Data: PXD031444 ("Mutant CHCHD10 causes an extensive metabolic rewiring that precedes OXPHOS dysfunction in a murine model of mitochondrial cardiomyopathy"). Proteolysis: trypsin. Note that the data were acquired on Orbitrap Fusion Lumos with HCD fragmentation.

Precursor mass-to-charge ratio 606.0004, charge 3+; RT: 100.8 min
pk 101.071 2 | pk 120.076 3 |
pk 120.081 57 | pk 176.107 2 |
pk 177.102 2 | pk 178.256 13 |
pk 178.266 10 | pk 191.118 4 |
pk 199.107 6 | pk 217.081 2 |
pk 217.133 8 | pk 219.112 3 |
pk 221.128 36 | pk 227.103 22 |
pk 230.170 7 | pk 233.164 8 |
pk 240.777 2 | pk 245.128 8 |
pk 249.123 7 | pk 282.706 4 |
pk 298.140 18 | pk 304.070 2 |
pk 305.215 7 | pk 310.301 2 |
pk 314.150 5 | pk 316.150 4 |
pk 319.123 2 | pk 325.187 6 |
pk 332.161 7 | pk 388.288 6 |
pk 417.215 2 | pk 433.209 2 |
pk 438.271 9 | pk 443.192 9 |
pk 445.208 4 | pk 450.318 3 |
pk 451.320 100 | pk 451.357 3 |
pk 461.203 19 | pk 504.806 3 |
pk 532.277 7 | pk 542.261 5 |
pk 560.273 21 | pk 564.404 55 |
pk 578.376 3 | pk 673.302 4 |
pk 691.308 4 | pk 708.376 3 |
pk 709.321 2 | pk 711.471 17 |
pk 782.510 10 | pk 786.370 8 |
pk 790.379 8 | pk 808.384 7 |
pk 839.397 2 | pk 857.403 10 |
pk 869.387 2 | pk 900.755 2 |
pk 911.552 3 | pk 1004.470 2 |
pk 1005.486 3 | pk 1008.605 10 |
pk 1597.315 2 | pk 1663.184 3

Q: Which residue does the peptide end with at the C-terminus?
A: Lysine, i.e. K.

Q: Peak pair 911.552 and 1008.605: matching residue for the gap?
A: Subtraction gives 97.053, which matches the residue mass of proline (P) (97.053).

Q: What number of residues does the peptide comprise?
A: Its length is 13 residues.

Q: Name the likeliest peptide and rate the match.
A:
1. TFPFSEVPEAFLK(+304.21)	confident, 99%

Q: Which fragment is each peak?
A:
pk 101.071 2 unassigned | pk 120.076 3 unassigned |
pk 120.081 57 imm(F) | pk 176.107 2 unassigned |
pk 177.102 2 unassigned | pk 178.256 13 unassigned |
pk 178.266 10 unassigned | pk 191.118 4 internal AF-CO |
pk 199.107 6 internal PE-CO | pk 217.081 2 internal SE |
pk 217.133 8 internal FP-CO | pk 219.112 3 internal AF |
pk 221.128 36 a2 | pk 227.103 22 internal PE |
pk 230.170 7 unassigned | pk 233.164 8 unassigned |
pk 240.777 2 unassigned | pk 245.128 8 internal FP |
pk 249.123 7 b2 | pk 282.706 4 y2++ |
pk 298.140 18 internal PEA | pk 304.070 2 unassigned |
pk 305.215 7 intact tag | pk 310.301 2 unassigned |
pk 314.150 5 internal PFS-H2O | pk 316.150 4 internal SEV |
pk 319.123 2 unassigned | pk 325.187 6 unassigned |
pk 332.161 7 internal PFS | pk 388.288 6 unassigned |
pk 417.215 2 unassigned | pk 433.209 2 unassigned |
pk 438.271 9 unassigned | pk 443.192 9 unassigned |
pk 445.208 4 internal PEAF | pk 450.318 3 unassigned |
pk 451.320 100 y1 | pk 451.357 3 unassigned |
pk 461.203 19 internal PFSE | pk 504.806 3 y6++ |
pk 532.277 7 unassigned | pk 542.261 5 unassigned |
pk 560.273 21 internal PFSEV | pk 564.404 55 y2 |
pk 578.376 3 unassigned | pk 673.302 4 unassigned |
pk 691.308 4 b6-H2O | pk 708.376 3 unassigned |
pk 709.321 2 b6 | pk 711.471 17 y3 |
pk 782.510 10 y4 | pk 786.370 8 unassigned |
pk 790.379 8 b7-H2O | pk 808.384 7 b7 |
pk 839.397 2 unassigned | pk 857.403 10 unassigned |
pk 869.387 2 unassigned | pk 900.755 2 unassigned |
pk 911.552 3 y5 | pk 1004.470 2 unassigned |
pk 1005.486 3 unassigned | pk 1008.605 10 y6 |
pk 1597.315 2 unassigned | pk 1663.184 3 unassigned

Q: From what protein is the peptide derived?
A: NAD(P)H oxidoreductase RTN4IP1, mitochondrial (Rtn4ip1, Q924D0), residues 369 to 381.

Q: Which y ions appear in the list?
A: y1, y2, y3, y4, y5 and y6.

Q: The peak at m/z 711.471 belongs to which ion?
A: m/z 711.471 is identified as y3, representing the last 3 residues (FLK), charge 1+.

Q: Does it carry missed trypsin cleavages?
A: No site was missed.